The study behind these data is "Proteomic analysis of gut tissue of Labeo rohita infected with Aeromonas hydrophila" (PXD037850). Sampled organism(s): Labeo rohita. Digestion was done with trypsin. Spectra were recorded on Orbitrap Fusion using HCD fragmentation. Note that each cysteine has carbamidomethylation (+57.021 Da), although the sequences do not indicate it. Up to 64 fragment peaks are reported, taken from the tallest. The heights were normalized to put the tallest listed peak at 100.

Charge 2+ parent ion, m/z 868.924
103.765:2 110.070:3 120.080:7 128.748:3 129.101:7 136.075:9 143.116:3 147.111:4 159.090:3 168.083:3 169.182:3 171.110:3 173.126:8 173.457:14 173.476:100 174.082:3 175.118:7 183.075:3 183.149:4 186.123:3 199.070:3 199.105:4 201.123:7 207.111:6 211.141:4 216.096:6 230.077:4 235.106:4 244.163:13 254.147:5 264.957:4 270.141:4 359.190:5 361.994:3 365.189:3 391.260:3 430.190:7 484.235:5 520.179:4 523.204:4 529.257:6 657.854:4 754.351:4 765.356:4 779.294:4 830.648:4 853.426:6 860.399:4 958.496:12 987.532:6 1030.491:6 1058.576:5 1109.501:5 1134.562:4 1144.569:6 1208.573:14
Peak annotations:
  120.080 Imm-F
  129.101 y1-H2O
  147.111 y1
  173.126 a2
  201.123 b2
  244.163 y2
  359.190 y3
  430.190 b4
  529.257 b5
  860.399 precursor-NH3^2
  1109.501 y9
  1208.573 y10
Best match: SLDNVVEDFM[+15.9949]IVDPK (0.99)
Theoretical neutral mass: 1735.8339 Da; Intensity explained: 23%; Backbone bonds with an ion: 7 of 14; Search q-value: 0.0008; Protein's organism: Labeo rohita; Neutral mass: 1735.833 Da